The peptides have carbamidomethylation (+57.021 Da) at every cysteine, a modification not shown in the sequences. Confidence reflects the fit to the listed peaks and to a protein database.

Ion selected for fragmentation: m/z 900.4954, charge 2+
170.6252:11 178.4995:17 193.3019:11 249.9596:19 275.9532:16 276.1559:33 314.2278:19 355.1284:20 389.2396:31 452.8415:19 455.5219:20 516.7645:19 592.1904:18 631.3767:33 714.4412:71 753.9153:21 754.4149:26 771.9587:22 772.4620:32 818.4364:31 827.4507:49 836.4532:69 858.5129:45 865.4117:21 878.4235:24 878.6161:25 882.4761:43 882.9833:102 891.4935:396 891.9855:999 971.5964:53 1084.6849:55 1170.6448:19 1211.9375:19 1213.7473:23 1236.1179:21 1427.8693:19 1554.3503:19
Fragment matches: 276.1559 is y2 +EK, 389.2396 is y3 +L, 631.3767 is y5 +NK, 858.5129 is y7 +QV, 971.5964 is y8 +L, 1084.6849 is y9 +L, 1427.8693 is y12 +SKQ, 714.4412 is y12 2+, 771.9587 is y13 2+ +D, 827.4507 is b14 2+, 355.1284 is b3-H2O, 753.9153 is b13-H2O 2+, 754.4149 is b13-NH3 2+, 818.4364 is b14-H2O 2+, 891.4935 is p-H2O 2+, 891.9855 is p-NH3 2+, 772.4620 is y13 2+ isotope
Call: QEDSKQLLQVNKLEK
Assignment confidence: 99%
Mods: none
Elemental formula: C77H134N22O27
Precursor error: -1.5 ppm
Intensity explained: 78%
Measured neutral mass: 1798.976 Da
Order not fixed by the main ion series: Q1-E2, S4-Q6, Q9-V10, N11-K12

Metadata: Fragmentation: HCD. The peptides are synthetic standards.